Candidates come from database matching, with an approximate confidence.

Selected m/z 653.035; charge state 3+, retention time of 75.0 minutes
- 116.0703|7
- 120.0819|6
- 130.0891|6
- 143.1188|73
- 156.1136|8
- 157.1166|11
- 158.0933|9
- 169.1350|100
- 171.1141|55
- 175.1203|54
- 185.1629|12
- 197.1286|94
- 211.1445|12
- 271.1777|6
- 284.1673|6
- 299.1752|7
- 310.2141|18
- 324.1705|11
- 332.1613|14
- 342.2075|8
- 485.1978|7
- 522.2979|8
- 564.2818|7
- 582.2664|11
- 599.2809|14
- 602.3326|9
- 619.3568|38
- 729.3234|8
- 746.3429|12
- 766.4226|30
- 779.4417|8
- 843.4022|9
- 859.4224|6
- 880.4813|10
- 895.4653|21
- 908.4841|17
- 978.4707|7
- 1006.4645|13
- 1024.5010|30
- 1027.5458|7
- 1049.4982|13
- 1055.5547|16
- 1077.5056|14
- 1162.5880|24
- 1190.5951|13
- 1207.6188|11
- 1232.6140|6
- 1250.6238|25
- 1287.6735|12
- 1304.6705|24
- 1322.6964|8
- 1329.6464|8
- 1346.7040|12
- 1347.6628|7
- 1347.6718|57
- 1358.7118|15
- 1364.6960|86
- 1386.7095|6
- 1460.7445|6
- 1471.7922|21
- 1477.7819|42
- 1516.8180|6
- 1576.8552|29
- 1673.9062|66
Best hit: AVLPVIPSREEFPYAIR
Assignment confidence: firm, 99%
Other possibilities: none close
Modified residues: none; Chemical formula: C92H145N23O24; Calculated mass: 1956.0833 Da; Bonds covered: 11 of 16; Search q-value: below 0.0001; Neutral mass: 1956.083 Da; Residues the ladder does not order: A1-V2, P7-R9, Y14-I16
Marked peaks:
120.0819: Imm-F
143.1188: a2+
158.0933: y1-NH3+
169.1350: int(PV-CO)
171.1141: b2+
175.1203: y1+
197.1286: int(PV)
211.1445: int(LP)
271.1777: y2-NH3+
310.2141: int(VLP)
332.1613: int(PYA)
342.2075: y3-NH3+
522.2979: y4+
599.2809: int(PSREE)
602.3326: y5-NH3+
619.3568: y5+
746.3429: int(PSREEF)
766.4226: y6+
895.4653: y7+
1024.5010: y8+
1162.5880: y9-H2O+
1250.6238: y10-NH3+
1346.7040: y11-H2O+
1347.6718: y11-NH3+
1364.6960: y11+
1460.7445: y12-NH3+
1477.7819: y12+
1576.8552: y13+
1673.9062: y14+

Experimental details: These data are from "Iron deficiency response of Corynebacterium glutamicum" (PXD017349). Taxon: Corynebacterium glutamicum ATCC 13032. Recorded for this sample: strain: ATCC 13032; genotype: wild type; material: cells; medium: glucose minimal medium; time: late exponential phase; treatment: regular iron; dose: 36 µM iron. Proteins were digested with trypsin. MS/MS acquired on TripleTOF 6600.